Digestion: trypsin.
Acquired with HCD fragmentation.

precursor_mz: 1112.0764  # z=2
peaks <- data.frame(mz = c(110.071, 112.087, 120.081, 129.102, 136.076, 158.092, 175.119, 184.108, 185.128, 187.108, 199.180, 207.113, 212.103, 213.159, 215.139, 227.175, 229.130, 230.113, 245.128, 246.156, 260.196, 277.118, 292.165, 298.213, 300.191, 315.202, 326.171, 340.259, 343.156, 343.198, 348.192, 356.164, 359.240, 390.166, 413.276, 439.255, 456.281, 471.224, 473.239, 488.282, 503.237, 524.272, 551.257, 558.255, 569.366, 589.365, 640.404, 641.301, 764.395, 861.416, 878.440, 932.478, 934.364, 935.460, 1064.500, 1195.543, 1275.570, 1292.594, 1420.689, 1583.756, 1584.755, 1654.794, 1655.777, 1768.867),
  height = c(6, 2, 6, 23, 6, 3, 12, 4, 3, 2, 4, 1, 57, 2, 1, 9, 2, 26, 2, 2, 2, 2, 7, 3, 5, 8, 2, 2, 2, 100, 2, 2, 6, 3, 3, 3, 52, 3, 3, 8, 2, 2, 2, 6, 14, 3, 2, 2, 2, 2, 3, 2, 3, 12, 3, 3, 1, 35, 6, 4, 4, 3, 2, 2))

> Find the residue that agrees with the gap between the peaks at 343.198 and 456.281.
The interval measures 113.083 and matches leucine or isoleucine (L/I), residue mass 113.084.

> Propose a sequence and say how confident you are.
[Carbamyl]-SVLLLAYKPMEGNFEEIAR (99%)

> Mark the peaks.
175.12  y1
246.16  y2
359.24  y3
488.28  y4
764.40  y6
878.44  y7
935.46  y8
1064.50  y9
1195.54  y10
1292.59  y11
1420.69  y12
1583.76  y13
1654.79  y14
230.11  b2
343.20  b3
456.28  b4
569.37  b5
640.40  b6
158.09  y1-NH3
229.13  y2-NH3
861.42  y7-NH3
1275.57  y11-NH3
932.48  y16-NH3²⁺
212.10  b2-H2O
315.20  a3
185.13  internal LA
199.18  internal LL-CO
213.16  internal VL
227.18  internal LL
277.12  internal FE
292.17  internal YK
298.21  internal LLA
340.26  internal LLL
348.19  internal LAY
112.09  immonium R-NH3
120.08  immonium F
136.08  immonium Y
1584.76  y13 13C

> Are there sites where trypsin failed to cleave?
None were missed.

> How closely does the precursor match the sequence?
The calculated m/z is 1112.0775, so the error is -1.0 ppm.

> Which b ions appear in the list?
b2, b3, b4, b5 and b6.

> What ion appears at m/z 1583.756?
m/z 1583.756 is labelled y13, which refers to the last 13 residues (YKPMEGNFEEIAR), charge 1+.